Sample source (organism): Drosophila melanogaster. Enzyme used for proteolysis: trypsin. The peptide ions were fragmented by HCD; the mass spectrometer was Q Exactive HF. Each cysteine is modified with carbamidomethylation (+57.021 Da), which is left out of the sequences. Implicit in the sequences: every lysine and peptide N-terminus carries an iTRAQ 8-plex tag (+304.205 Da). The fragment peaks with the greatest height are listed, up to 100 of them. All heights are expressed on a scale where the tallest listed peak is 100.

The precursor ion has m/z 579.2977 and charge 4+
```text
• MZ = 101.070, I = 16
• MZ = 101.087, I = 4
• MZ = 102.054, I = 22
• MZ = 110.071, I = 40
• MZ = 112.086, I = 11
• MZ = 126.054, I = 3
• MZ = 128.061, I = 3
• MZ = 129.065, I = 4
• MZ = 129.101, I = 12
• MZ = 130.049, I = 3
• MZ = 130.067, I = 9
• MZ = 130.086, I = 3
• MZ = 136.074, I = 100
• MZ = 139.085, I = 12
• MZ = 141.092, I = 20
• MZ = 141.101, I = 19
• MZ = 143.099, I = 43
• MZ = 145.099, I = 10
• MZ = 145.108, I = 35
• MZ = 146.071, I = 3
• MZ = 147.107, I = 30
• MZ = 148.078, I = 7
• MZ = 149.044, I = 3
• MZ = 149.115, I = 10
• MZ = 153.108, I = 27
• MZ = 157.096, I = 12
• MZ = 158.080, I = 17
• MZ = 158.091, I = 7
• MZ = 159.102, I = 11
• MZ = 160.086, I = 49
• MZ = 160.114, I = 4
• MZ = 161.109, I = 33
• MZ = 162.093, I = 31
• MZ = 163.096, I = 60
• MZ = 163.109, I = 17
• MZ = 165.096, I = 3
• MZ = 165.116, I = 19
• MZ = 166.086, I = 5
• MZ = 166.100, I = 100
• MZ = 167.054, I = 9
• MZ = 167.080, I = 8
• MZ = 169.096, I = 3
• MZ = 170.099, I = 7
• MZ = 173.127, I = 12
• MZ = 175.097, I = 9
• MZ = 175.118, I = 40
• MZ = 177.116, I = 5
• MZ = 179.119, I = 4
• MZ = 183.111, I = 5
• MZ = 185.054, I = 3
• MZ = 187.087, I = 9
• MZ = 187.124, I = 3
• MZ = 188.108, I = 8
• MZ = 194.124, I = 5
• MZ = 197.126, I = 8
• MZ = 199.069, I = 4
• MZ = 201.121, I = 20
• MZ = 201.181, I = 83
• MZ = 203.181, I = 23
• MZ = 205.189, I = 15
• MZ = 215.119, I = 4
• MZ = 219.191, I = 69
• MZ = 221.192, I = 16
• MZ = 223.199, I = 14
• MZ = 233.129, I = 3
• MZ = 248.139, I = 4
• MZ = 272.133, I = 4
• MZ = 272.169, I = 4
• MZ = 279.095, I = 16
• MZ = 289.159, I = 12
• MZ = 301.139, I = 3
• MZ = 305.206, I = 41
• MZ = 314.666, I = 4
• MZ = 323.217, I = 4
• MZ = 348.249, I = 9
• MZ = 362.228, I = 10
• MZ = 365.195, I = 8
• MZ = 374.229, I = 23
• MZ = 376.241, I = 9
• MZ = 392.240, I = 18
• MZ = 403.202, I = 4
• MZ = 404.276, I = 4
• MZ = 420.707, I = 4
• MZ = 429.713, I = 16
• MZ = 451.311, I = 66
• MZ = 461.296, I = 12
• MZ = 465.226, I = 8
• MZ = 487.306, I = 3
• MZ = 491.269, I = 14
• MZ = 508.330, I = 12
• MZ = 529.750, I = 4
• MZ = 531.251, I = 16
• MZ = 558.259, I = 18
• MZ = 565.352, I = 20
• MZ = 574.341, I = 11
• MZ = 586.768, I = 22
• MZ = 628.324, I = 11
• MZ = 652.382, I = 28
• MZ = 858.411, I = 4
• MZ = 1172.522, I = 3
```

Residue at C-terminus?
Lysine, symbol K.

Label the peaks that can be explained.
{"451.311": "y(1)", "565.352": "y(2)", "652.382": "y(3)", "362.228": "b(1)", "491.269": "b(2)", "628.324": "b(3)", "314.666": "b(3)^2", "858.411": "b(5)", "429.713": "b(5)^2", "465.226": "b(6)^2", "529.750": "b(7)^2", "558.259": "b(8)^2", "1172.522": "b(9)", "586.768": "b(9)^2", "374.229": "y(4)-18^2", "420.707": "b(5)-18^2", "102.054": "Imm-E", "110.071": "Imm-H", "136.074": "Imm-Y", "305.206": "intact tag"}

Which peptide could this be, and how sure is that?
GEHTEAEGGVYDISNK (prob. 99%)

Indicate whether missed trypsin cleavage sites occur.
No missed cleavages.

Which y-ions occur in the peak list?
y1, y2 and y3.

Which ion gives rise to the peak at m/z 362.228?
The identity of the m/z 362.228 peak is b(1): the first residue (G), charge 1+.

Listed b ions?
b1, b2, b3, b5, b6, b7, b8 and b9.